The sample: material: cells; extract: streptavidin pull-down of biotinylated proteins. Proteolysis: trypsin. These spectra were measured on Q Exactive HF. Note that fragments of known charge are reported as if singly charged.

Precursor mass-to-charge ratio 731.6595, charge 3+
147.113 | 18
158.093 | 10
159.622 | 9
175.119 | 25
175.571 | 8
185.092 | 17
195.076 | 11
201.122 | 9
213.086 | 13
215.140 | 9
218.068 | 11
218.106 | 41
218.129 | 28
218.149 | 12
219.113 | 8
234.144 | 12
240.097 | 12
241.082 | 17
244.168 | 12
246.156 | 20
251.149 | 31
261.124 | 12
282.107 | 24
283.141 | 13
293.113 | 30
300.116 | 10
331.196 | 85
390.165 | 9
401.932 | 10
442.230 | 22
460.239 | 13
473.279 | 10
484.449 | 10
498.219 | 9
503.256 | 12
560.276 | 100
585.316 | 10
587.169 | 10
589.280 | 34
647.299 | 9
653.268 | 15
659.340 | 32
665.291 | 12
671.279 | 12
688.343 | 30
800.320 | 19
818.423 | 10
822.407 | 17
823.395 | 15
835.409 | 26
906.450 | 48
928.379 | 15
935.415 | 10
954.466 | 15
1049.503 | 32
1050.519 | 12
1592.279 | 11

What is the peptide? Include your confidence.
LHGM(+15.99)SEEQETEAFVEEPSK, 99%

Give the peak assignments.
147.113: y_1
234.144: y_2
251.149: b_2
331.196: y_3
442.230: y_4-H2O
460.239: y_4
589.280: y_5
653.268: b_6-H2O
671.279: b_6
688.343: y_6
800.320: b_7
835.409: y_7
906.450: y_8
928.379: b_8

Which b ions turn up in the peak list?
b2, b6, b7 and b8.

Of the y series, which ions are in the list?
y1, y2, y3, y4, y5, y6, y7 and y8.